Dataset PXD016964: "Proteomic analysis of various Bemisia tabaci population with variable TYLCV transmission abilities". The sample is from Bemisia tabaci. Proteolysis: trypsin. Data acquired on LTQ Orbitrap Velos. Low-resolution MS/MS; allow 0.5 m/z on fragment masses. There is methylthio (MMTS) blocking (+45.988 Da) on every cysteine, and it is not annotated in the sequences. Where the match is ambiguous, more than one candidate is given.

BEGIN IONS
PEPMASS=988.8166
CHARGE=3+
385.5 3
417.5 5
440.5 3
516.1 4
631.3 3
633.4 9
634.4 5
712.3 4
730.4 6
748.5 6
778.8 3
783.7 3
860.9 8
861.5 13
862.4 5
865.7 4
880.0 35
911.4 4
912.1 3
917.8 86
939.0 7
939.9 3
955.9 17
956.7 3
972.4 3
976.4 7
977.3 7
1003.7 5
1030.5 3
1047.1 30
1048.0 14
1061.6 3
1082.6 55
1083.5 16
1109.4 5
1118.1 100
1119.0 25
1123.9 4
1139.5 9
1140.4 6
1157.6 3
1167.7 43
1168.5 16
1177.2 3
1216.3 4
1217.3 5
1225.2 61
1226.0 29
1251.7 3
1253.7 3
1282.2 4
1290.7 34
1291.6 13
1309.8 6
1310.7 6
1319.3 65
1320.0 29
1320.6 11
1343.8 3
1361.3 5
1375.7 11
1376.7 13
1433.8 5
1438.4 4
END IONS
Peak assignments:
633.4,y_5
748.5,y_6 +D
861.5,y_7 +L
976.4,y_8 +D
1139.5,y_9 +Y
1309.8,y_11 +GL
865.7,y_14++ +YKE
939.0,y_15++ +F
1003.7,y_16++ +E
1047.1,y_17++ +S
1082.6,y_18++ +A
1118.1,y_19++ +A
1167.7,y_20++ +V
1225.2,y_21++ +D
1290.7,y_22++ +M
860.9,y_22+++
1319.3,y_23++ +G
880.0,y_23+++
1375.7,y_24++ +I
917.8,y_24+++
955.9,y_25+++ +D
516.1,b_5
631.3,b_6 +D
1361.3,b_24++
712.3,b_7-H2O
634.4,y_5 M+1
862.4,y_7 M+1
1140.4,y_9 M+1
1310.7,y_11 M+1
Candidate: VDIGMDVAASEFYKEGLYDLDFKNPK 0.99
Modified residues: none | Molecular formula: C135H202N30O43S | Mass error: +0.6 ppm | Explained intensity: 71% | Bonds covered: 19 of 25 | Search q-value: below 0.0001 | Protein match: Enolase (BEMITA_LOCUS13484, A0A7S5HG60) | Taxon: Bemisia tabaci | Observed mass: 2963.428 Da | Stretches of unproven order: Y13-E15, G16-L17, F22-N24, P25-K26